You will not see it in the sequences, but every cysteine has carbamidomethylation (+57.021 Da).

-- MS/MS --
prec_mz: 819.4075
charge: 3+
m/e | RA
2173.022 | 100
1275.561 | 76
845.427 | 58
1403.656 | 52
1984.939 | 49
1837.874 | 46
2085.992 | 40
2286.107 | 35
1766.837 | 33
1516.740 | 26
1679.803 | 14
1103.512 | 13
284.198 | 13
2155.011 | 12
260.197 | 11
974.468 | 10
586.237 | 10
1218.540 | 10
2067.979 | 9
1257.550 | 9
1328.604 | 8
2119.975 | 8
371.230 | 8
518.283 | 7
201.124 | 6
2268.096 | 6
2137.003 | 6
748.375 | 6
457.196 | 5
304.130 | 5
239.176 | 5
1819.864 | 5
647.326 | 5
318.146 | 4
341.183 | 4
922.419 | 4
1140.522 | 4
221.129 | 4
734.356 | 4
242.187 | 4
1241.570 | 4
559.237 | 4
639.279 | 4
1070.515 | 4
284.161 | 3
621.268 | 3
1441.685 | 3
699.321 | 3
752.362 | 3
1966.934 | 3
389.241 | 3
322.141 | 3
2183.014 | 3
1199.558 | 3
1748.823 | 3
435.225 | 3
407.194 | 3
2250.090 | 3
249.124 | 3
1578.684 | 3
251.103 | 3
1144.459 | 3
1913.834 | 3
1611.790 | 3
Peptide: GLLSTFASYLKGDEEPTEEEIK
Reliability: confident, 99%
Runners-up: none close
Modifications: none
Molecular formula: C109H170N24O40
Cleavages seen: 19 of 21
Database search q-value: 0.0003
Protein match: ARF guanine-nucleotide exchange factor 2 (GEA2, P39993)
Location: 993-1014
Organism: Saccharomyces cerevisiae
Precursor neutral mass: 2455.201 Da
Order taken from the database: G1-L2, I21-K22
Peak identities:
- y2, 260.197
- y3, 389.241
- y4, 518.283
- y5, 647.326
- y6, 748.375
- y7, 845.427
- y8, 974.468
- y9, 1103.512
- y10, 1218.540
- y11, 1275.561
- y12, 1403.656
- y13, 1516.740
- y14, 1679.803
- y15, 1766.837
- y16, 1837.874
- y17, 1984.939
- y18, 2085.992
- y19, 2173.022
- y20, 2286.107
- b3, 284.198
- b4, 371.230
- b15, 1611.790
- b19, 2067.979
- y2-H2O, 242.187
- y11-H2O, 1257.550
- y15-H2O, 1748.823
- y16-H2O, 1819.864
- y17-H2O, 1966.934
- y19-H2O, 2155.011
- y20-H2O, 2268.096
- LS internal, 201.124
- TF-CO internal, 221.129
- TF internal, 249.124
- SY internal, 251.103
- ASY-H2O internal, 304.130
- ASY internal, 322.141
- STFA internal, 407.194
- ASYL internal, 435.225
- EEPT internal, 457.196
- PTEEE internal, 586.237
- PTEEEI internal, 699.321

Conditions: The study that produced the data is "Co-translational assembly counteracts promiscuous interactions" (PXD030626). The material is from Saccharomyces cerevisiae. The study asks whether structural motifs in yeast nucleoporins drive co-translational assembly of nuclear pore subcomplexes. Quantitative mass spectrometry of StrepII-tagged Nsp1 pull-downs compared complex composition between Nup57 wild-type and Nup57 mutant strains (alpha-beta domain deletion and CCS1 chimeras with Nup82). The proteins were cleaved with trypsin. Data were collected on Orbitrap Fusion Lumos. Fragment m/z values are singly charged equivalents where a charge could be assigned, and as recorded otherwise.